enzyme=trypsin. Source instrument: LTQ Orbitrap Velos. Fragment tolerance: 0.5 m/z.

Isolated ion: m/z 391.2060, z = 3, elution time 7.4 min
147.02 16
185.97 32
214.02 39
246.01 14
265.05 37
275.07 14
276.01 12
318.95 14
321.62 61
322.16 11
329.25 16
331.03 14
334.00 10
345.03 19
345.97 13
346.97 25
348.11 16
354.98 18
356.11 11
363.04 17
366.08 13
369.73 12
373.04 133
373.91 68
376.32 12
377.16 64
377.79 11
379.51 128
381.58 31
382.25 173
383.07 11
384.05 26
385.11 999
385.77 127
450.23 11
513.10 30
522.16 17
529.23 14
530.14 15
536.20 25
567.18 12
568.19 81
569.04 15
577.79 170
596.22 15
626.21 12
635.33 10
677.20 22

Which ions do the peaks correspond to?
- y(5)^2, 321.62
- b(2) +QG, 185.97
- b(4)-NH3, 384.05
- a(4), 373.04
- precursor-H2O^3, 385.11

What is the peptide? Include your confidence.
QGSQELPREK
Conf.: secure
Next best: none in contention